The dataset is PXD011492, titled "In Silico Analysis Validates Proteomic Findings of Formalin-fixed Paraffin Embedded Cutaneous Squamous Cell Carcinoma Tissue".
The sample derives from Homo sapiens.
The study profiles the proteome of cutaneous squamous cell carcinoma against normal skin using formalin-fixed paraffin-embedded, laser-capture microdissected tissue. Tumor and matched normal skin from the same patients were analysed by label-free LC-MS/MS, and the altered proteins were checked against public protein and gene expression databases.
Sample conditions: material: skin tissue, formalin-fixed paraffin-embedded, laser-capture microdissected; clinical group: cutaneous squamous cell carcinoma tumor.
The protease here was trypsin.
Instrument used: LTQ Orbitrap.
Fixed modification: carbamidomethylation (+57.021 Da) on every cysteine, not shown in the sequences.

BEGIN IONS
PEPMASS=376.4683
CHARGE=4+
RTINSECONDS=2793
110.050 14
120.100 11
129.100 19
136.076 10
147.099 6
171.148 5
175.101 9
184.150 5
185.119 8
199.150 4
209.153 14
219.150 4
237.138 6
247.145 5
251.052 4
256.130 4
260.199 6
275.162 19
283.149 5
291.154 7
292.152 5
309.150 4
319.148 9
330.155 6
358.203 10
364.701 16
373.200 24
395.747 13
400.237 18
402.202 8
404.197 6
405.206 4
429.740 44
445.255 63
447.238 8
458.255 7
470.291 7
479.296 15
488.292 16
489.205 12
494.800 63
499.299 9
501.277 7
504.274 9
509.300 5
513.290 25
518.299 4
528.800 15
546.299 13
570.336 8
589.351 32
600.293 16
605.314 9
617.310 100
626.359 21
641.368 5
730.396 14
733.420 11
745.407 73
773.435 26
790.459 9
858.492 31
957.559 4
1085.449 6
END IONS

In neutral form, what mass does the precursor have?
The neutral mass is 1501.844 Da, from (m/z − 1.00728) × 4.

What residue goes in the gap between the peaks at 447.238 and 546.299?
They sit 99.061 apart, and that matches valine (V) (residue mass 99.068).

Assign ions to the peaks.
y(3) (404.20); y(5) (617.31); y(6) (745.41); y(7) (858.49); y(8) (957.56); y(8)^2 (479.30); b(4) (447.24); b(5) (546.30); y(1)-H2O (129.10); y(5)-NH3 (600.29); y(6)-NH3^2 (364.70)

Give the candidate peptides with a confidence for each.
1) KNGFVVLKGRPCK	confident

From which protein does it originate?
Eukaryotic translation initiation factor 5A-1 (EIF5A, P63241), residues 27 to 39; it is shared, with other genes numbering 1.

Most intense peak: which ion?
For m/z 617.310, the assignment is y(5): the last 5 residues (GRPCK), charge 1+.

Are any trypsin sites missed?
2 skipped, after K1 and K8.